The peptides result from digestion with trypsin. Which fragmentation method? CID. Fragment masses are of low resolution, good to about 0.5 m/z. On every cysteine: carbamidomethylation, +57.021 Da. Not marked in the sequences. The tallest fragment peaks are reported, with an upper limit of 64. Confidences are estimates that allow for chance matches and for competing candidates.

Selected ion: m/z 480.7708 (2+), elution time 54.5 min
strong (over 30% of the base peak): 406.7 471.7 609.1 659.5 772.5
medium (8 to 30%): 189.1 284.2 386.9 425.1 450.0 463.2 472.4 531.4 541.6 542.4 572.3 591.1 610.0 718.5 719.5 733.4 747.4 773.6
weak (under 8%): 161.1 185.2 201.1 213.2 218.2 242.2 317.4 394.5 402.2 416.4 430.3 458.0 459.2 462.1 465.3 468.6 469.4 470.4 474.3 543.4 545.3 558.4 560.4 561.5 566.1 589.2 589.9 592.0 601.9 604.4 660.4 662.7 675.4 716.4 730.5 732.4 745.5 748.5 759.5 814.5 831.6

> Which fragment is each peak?
161.1 = a2, 189.1 = b2, 201.1 = y2-17, 218.2 = y2, 284.2 = b3-18, 386.9 = y7^2+, 416.4 = y4, 430.3 = b4, 471.7 = precursor-18^2+, 531.4 = y5, 545.3 = b5, 659.5 = y6, 660.4 = y6 13C, 772.5 = y7, 773.6 = y7 13C, 814.5 = b8

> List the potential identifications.
TSLQDVVAK
Assignment confidence: 99%

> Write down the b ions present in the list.
b2, b4, b5 and b8.

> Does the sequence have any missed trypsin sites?
The peptide contains none.

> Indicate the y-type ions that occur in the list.
y2, y4, y5, y6 and y7.